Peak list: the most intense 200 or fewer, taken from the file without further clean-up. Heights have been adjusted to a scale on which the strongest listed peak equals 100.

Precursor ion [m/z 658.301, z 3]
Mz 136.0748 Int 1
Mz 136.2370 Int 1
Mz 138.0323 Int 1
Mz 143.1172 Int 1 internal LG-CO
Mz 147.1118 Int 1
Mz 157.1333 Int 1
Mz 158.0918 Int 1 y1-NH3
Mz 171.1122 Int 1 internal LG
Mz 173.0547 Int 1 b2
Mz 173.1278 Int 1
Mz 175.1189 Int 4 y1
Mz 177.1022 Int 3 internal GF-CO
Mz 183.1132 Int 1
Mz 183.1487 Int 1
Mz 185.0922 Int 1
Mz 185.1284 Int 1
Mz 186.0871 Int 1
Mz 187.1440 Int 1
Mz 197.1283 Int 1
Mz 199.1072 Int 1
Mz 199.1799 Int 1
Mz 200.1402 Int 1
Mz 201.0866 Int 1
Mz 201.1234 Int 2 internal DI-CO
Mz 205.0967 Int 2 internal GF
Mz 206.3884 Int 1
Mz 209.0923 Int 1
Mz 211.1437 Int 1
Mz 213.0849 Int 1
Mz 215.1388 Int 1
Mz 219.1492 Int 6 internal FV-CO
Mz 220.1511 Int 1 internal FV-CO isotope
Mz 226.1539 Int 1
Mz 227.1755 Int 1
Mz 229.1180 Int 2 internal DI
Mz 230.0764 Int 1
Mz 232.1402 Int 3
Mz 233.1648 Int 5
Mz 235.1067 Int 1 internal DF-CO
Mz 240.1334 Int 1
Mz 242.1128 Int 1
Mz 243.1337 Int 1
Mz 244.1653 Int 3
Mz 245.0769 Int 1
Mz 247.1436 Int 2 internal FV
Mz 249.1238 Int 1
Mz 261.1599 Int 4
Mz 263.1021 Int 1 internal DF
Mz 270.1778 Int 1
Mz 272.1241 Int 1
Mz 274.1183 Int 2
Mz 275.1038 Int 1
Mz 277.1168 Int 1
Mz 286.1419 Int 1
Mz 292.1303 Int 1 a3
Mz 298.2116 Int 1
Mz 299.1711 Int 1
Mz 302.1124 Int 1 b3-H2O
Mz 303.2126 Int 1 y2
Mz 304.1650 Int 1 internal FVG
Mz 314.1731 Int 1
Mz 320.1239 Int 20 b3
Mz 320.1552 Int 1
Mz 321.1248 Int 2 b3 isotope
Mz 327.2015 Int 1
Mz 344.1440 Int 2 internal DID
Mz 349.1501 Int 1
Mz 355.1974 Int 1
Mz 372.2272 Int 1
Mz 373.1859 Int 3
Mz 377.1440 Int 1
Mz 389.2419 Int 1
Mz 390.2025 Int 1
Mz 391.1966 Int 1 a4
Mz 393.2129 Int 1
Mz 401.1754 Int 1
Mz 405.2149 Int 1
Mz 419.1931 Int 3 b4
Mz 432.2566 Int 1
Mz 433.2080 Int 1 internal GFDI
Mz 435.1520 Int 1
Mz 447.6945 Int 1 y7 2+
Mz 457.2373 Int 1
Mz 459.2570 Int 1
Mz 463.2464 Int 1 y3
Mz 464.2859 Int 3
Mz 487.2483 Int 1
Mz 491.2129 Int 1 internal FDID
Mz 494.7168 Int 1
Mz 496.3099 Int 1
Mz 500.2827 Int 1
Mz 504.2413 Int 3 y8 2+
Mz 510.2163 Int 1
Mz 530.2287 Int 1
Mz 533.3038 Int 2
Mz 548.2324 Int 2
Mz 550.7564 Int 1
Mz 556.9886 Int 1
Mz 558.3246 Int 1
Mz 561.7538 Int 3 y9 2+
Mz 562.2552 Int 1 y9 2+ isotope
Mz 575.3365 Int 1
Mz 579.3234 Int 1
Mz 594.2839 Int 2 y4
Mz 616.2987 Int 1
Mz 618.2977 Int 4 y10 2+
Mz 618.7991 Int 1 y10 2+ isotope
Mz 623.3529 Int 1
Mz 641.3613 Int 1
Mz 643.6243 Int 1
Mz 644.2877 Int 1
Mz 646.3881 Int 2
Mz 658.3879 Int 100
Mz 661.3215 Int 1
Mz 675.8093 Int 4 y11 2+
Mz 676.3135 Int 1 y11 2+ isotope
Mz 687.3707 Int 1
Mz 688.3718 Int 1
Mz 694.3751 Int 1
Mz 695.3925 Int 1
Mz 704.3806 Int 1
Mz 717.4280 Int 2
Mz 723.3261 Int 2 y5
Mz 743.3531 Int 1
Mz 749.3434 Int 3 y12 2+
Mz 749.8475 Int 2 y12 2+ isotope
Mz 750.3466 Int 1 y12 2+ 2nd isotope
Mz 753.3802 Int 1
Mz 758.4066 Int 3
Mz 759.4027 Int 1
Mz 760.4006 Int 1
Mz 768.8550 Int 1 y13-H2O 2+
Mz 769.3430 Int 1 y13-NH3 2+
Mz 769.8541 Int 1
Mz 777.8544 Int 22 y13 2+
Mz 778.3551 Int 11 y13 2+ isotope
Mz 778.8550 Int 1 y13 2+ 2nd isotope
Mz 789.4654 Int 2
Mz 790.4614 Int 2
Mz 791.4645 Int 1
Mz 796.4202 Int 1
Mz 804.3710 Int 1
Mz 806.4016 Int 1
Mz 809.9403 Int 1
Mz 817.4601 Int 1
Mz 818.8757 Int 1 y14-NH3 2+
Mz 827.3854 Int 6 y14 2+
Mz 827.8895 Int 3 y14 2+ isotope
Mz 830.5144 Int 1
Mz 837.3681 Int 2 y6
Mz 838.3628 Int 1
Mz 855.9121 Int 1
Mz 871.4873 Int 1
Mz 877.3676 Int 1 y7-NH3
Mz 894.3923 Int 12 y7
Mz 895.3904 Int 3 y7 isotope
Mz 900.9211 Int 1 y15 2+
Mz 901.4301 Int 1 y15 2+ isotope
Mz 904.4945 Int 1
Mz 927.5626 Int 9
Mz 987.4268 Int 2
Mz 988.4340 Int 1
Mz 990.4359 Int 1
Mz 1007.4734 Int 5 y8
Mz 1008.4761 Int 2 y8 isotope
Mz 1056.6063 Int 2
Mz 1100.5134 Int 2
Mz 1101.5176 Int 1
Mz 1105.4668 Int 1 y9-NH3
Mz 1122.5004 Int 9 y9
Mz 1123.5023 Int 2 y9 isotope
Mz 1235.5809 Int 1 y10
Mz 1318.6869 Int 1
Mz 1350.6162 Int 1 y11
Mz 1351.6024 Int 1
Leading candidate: GDFVGFDIDLGNEMC[Carbamidomethyl]KR
Confidence: firm, 99%
Calculated monoisotopic mass: 1971.8819 Da | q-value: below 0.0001 | Precursor neutral mass: 1971.881 Da
Likely also present: IFEPLALTTGVR (2+, m/z 658.88): b2 = 261.1599, b3 = 390.2025, y4 = 432.2566, y5 = 533.3038, y6 = 646.3881, y7 = 717.4280, y9 = 927.5626, y10 = 1056.6063

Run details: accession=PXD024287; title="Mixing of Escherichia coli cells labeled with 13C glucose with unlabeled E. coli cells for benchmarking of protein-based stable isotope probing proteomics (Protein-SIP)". Source organism: Escherichia coli. Sample details: strain: K-12; material: cell pellet; medium: M9 minimal medium with glucose. The digest was prepared with trypsin. Spectra from Q Exactive Plus, fragmentation method HCD.